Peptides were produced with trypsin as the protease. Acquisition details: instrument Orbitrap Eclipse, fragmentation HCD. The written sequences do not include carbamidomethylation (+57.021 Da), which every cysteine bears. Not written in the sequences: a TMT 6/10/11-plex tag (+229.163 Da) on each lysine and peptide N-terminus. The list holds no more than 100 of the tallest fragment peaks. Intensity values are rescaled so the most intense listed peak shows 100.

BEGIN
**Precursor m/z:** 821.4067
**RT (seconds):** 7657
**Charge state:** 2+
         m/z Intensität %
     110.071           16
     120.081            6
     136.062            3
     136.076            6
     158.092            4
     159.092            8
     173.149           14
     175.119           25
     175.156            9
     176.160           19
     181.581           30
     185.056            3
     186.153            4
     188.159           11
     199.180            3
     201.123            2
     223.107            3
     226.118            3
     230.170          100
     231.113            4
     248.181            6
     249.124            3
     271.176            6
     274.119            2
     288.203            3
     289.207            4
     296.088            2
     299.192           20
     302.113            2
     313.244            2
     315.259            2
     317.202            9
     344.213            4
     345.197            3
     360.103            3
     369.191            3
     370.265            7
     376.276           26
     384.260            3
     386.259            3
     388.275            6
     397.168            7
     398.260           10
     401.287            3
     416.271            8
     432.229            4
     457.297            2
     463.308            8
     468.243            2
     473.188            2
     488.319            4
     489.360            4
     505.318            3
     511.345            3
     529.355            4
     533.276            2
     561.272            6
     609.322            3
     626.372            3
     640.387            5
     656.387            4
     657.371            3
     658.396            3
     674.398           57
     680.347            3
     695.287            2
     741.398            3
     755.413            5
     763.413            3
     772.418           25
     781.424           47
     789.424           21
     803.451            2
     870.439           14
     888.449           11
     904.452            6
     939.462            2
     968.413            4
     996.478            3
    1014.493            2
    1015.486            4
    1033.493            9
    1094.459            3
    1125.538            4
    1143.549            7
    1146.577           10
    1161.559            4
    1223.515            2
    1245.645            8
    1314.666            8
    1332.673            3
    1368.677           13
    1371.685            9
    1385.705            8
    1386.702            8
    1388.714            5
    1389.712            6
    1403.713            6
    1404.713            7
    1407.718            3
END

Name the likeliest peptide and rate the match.
S(+79.97)VIEDDWSLIR, 99%

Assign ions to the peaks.
* 158.092 = y1-NH3
* 159.092 = imm. W
* 175.119 = y1
* 230.170 = intact tag
* 271.176 = y2-NH3
* 288.203 = y2
* 360.103 = int. EDD
* 384.260 = y3-NH3
* 397.168 = b1
* 398.260 = b2-H3PO4
* 401.287 = y3
* 468.243 = a2
* 473.188 = int. IEDD
* 488.319 = y4
* 511.345 = b3-H3PO4
* 609.322 = b3
* 640.387 = b4-H3PO4
* 656.387 = y5-H2O
* 657.371 = y5-NH3
* 674.398 = y5
* 755.413 = b5-H3PO4
* 772.418 = p-H3PO4^2
* 789.424 = y6
* 870.439 = b6-H3PO4
* 904.452 = y7
* 968.413 = b6
* 1015.486 = y8-H2O
* 1033.493 = y8
* 1143.549 = b8-H3PO4
* 1146.577 = y9
* 1223.515 = b8-H2O
* 1245.645 = y10

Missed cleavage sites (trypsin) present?
Count: 0.

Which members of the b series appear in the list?
b1, b3 and b6.

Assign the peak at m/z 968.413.
The signal at m/z 968.413 is annotated b6: the first 6 residues (SVIEDD), charge 1+.

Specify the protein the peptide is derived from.
GYF domain-containing protein (PF3D7_0604500, C6KSP3), residues 847 to 857.